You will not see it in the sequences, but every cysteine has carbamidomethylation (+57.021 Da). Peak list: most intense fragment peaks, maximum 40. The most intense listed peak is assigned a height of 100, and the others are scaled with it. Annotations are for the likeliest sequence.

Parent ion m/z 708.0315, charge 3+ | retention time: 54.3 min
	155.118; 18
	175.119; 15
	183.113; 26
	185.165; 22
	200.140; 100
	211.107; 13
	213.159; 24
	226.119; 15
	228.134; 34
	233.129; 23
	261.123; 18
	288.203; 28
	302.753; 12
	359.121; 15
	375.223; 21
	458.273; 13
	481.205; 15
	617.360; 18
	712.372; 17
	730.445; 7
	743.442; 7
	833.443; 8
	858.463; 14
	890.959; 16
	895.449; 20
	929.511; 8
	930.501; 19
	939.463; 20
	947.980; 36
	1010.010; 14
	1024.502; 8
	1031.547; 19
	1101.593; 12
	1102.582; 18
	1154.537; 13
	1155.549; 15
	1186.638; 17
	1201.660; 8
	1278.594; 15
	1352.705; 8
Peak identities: [(375.223, "y3 +LN[Deamidated]K"), (617.360, "y5 +NK"), (730.445, "y6 +I"), (1352.705, "y11"), (712.372, "y12(2+) +A"), (833.443, "y14(2+) +EI"), (890.959, "y15(2+) +D"), (947.980, "y16(2+) +N"), (228.134, "b2 +NL"), (939.463, "y16-NH3(2+)"), (211.107, "b2-NH3"), (200.140, "a2"), (359.121, "int(NDE)")]
Likeliest peptide: NLNDEIAHQDELINKLN[Deamidated]K - leaning / NLNDEIAHQDELIN[Deamidated]KLNK - doubtful

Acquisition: The sample was obtained from Drosophila melanogaster. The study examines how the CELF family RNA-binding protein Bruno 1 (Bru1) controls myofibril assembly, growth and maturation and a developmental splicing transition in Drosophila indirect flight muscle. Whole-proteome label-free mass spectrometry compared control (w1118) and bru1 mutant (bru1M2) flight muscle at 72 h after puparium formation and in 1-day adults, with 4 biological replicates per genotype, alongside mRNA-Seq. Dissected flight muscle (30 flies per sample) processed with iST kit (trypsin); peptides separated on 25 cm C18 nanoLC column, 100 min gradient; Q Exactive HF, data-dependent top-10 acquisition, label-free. Recorded for this sample: material: flight muscle. Proteins were digested with trypsin. Recorded with HCD fragmentation (instrument: Q Exactive HF).